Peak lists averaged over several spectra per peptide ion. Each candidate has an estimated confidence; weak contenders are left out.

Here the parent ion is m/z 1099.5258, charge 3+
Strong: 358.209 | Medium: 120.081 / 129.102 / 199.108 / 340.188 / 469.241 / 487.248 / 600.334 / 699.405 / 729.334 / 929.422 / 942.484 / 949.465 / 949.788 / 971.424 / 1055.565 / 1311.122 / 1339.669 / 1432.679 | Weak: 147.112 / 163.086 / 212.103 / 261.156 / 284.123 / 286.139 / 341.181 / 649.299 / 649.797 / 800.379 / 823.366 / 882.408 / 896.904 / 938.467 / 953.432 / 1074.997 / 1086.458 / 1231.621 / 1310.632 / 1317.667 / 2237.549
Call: M(+15.99)RFPEGTSEEQIDKTVDDFINEVIEPNK
Estimated confidence: fairly confident
Elemental formula: C142H222N36O52S; Calculated mass: 3295.5555 Da; Stretches of unproven order: M1-F3, P4-E5, G6-T7, S8-I12, D13-V16, D18-F19, N21-E22
What each peak is:
F immonium	120.081
y1-H2O	129.102
y1	147.112
int(PN)	212.103
y2	261.156
int(PEG)	284.123
b2-H2O	286.139
int(IEP)	340.188
y3-NH3	341.181
y3	358.209
y4-H2O	469.241
y4	487.248
y5	600.334
y6	699.405
y16(2+)	938.467
y8	942.484
y25(3+)	949.465
y25(3+)+i	949.788
y9	1055.565
y21(2+)	1231.621
y23(2+)	1310.632
y23(2+)+i	1311.122
y11	1317.667
y12	1432.679

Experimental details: The analysed material came from Escherichia coli. Fragmented by HCD.